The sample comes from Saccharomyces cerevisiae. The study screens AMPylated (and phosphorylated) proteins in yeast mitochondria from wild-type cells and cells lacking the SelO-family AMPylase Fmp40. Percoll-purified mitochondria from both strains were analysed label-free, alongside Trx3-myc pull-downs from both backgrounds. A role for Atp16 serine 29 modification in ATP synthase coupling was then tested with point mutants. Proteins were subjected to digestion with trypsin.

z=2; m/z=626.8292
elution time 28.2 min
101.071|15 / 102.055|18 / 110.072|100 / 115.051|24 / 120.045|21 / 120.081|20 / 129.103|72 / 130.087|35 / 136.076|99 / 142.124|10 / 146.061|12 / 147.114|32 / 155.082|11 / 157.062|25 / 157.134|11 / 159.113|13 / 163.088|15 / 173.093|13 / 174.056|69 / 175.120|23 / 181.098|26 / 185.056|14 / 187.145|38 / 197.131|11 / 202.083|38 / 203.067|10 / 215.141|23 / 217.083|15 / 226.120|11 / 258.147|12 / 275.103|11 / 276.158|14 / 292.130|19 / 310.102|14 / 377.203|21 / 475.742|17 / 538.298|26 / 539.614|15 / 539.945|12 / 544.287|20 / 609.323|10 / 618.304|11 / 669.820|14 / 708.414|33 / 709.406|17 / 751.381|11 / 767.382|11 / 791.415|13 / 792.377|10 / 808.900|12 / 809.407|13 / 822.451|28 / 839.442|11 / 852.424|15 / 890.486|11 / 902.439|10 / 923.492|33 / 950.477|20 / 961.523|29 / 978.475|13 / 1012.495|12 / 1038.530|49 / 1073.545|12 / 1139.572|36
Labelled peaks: 136.076 Imm-Y | 175.120 y1 | 187.145 a2 | 197.131 b2-H2O | 215.141 b2 | 538.298 y4 | 708.414 y6 | 822.451 y7 | 923.492 y8 | 1038.530 y9 | 1139.572 y10
Proposed sequence: ITDTNGITYVR
Assignment confidence: 99%
Formula: C54H89N15O19 | Calculated monoisotopic mass: 1251.6459 Da | Intensity explained: 28% | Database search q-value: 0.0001 | From protein: Presequence protease, mitochondrial (CYM1, P32898) | Neutral mass: 1251.644 Da